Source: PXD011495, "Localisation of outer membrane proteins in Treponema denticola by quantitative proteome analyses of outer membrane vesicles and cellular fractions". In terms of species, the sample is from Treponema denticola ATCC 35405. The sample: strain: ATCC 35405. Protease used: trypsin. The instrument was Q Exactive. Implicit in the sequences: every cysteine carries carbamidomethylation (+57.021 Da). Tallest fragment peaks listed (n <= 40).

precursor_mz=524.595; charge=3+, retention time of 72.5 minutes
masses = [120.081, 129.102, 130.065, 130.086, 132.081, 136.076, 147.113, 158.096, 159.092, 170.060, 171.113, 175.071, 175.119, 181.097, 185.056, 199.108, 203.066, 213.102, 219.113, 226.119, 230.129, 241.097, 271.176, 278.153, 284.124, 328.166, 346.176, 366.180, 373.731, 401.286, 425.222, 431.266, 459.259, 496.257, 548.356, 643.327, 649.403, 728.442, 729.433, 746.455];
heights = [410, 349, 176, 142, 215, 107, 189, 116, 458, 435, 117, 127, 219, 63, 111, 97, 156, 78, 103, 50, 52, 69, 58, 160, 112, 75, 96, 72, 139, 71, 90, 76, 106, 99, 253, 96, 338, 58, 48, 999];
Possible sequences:
* WASDKNNLFAFMK (confidence 90%)
Modified residues: none | Elemental formula: C73H106N18O19S | Calculated mass: 1570.7602 Da | Cleavages seen: 5 of 12 | Taxon: Treponema denticola | Measured neutral mass: 1570.763 Da
Ion assignments: immonium F 120.081; y1-H2O 129.102; y1-NH3 130.086; y1 147.113; immonium W 159.092; a2 230.129; y2 278.153; internal FAF 366.180; y3 425.222; y4 496.257; y5 643.327